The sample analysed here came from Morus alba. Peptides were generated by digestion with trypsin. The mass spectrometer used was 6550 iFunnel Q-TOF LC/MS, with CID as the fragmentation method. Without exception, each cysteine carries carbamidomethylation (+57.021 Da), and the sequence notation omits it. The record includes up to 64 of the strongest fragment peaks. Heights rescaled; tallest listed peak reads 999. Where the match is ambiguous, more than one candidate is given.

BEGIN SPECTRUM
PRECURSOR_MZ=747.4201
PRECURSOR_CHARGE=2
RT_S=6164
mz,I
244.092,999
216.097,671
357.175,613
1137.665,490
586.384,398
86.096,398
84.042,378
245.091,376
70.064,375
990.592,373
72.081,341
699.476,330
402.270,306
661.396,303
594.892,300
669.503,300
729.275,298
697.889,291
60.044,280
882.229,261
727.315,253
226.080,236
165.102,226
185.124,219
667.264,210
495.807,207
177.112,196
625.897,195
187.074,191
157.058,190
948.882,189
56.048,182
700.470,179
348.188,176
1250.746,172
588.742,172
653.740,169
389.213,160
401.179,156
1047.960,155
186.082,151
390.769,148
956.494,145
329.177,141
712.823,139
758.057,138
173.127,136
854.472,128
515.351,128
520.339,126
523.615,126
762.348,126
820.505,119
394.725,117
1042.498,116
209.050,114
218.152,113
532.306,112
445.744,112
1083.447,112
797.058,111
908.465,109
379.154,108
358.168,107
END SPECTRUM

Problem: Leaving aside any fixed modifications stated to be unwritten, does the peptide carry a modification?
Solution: Nope.

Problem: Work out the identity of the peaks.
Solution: {"y_2": 218.152, "y_4": 402.270, "y_5": 515.351, "y_6": 586.384, "y_7": 699.476, "y_9": 990.592, "y_9^2": 495.807, "y_10": 1137.665, "y_11": 1250.746, "b_2": 244.092, "b_3": 357.175, "b_7": 908.465, "b_2-18": 226.080, "a_2": 216.097, "a_3": 329.177, "int YLA": 348.188, "immonium L/I": 86.096}

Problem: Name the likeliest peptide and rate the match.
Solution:
1) NEIFQYLALALAK (confidence 99%)

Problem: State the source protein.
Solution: Elongation factor Ts, mitochondrial (EFTS, W9S906, Morus notabilis), residues 158 to 170.

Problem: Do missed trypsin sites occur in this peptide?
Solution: Count: 0.

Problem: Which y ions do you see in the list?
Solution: y2, y4, y5, y6, y7, y9, y10 and y11.